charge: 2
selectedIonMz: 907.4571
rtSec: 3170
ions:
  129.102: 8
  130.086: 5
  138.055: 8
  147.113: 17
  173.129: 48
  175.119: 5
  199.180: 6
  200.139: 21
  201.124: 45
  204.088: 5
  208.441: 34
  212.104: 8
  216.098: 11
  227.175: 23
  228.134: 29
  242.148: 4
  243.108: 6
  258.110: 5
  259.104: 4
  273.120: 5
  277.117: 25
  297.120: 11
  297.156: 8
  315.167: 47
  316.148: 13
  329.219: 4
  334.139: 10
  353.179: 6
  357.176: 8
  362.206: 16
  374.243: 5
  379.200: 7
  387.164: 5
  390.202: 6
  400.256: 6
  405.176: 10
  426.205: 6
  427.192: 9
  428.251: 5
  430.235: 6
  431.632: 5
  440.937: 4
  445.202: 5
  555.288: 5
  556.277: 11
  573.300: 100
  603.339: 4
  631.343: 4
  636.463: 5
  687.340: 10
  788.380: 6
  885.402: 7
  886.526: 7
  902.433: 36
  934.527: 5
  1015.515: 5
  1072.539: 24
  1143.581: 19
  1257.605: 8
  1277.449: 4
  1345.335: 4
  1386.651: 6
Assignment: SLNLENAGINTNPNSQK (0.99)
Modified residues: none
Formula: C74H124N24O29
Precursor error: +1.7 ppm
Bond coverage: 13 of 16
Source protein: thioredoxin-disulfide reductase (NADPH) (TXNRD2, A0ABI7ZIH2)
Protein positions: 326-342
Species: Felis catus
Measured neutral mass: 1812.900 Da
Order not shown by the fragments: S1-L2, P13-N14, S15-Q16
Explained peaks: 129.102 y1-H2O, 130.086 y1-NH3, 147.113 y1, 173.129 a2, 200.139 int(LN-CO), 201.124 b2, 212.104 int(NP), 216.098 int(NT), 228.134 int(LN), 242.148 int(AGI), 243.108 int(NAG), 297.156 b3-H2O, 315.167 b3, 357.176 int(NLE), 362.206 y3, 400.256 a4, 427.192 int(NTNP), 428.251 b4, 555.288 y5-H2O, 556.277 y5-NH3, 573.300 y5, 687.340 y6, 788.380 y7, 885.402 y8-NH3, 902.433 y8, 1015.515 y9, 1072.539 y10, 1143.581 y11, 1257.605 y12, 1386.651 y13

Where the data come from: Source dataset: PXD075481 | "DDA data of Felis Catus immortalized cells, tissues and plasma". The sample was taken from Felis catus. Resource study building a PeptideAtlas of the domestic cat proteome from immortalized feline cell lines, several tissues and serum using DDA proteomics. Tissues come from a single healthy cat, acquired as technical replicate runs; the aim is identification coverage, not comparison between groups. The sample: material: brain tissue; health: healthy. Peptides were generated by digestion with trypsin. Recorded with HCD fragmentation (instrument: Q Exactive HF).